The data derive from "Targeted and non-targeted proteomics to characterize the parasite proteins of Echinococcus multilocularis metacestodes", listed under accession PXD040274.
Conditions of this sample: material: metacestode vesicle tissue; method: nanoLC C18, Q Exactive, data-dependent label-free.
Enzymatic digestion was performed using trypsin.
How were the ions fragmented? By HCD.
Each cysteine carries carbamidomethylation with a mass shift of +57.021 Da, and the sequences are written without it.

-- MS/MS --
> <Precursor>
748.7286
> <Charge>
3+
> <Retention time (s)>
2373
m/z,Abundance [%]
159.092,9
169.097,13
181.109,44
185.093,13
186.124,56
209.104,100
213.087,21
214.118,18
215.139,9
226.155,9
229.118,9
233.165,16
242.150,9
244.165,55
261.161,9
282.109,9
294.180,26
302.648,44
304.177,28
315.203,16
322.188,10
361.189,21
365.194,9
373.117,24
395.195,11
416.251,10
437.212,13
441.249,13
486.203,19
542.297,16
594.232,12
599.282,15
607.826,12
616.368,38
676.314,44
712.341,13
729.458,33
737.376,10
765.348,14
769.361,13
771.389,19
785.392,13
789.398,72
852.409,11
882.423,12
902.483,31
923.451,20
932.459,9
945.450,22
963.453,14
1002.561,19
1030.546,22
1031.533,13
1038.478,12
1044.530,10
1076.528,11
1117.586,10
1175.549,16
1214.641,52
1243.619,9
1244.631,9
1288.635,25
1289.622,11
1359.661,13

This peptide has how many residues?
20 residues long.

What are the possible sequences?
KTETTDLLQPDCLISLTAPK - almost certain, 99%

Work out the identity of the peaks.
226.155 = y2-H2O | 244.165 = y2 | 315.203 = y3 | 373.117 = PDC internal | 416.251 = y4 | 486.203 = PDCL internal | 599.282 = PDCLI internal | 607.826 = y11²⁺ | 616.368 = y6 | 676.314 = b6 | 729.458 = y7 | 771.389 = b7-H2O | 789.398 = b7 | 902.483 = b8 | 1002.561 = y9 | 1030.546 = b9 | 1117.586 = y10 | 1214.641 = y11

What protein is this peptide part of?
NAD(P)H-hydrate epimerase (EmuJ_000736050, A0A068YBW9), residues 311 to 330; it is shared, with other genes numbering 1.